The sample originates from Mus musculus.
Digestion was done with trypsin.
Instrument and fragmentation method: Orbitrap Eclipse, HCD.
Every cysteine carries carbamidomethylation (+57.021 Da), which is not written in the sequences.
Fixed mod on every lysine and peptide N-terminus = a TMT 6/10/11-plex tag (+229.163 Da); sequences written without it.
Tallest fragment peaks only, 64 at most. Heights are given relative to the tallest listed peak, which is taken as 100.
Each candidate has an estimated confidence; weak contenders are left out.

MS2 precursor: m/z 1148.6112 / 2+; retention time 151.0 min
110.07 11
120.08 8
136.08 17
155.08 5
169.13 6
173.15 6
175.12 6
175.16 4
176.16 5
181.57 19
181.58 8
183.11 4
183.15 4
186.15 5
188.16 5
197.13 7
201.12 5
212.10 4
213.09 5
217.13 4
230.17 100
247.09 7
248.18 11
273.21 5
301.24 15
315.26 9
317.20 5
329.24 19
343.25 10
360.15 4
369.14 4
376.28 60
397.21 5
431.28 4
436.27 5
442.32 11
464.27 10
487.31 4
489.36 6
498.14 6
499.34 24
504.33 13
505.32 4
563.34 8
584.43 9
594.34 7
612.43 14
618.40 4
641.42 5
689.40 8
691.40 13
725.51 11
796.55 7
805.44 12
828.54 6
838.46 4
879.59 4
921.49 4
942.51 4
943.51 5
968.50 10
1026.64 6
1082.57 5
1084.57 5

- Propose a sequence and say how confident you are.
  {"VLGILAM[Oxidation]IDEGETDW[Dioxidation]K": "fairly high, 90%"}

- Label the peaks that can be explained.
  376.28 (y1); 594.34 (y2); 329.24 (b1); 442.32 (b2); 499.34 (b3); 612.43 (b4); 725.51 (b5); 796.55 (b6); 879.59 (b7-CH4SO); 301.24 (a1); 584.43 (a4); 230.17 (intact tag)

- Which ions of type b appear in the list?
  b1, b2, b3, b4, b5 and b6.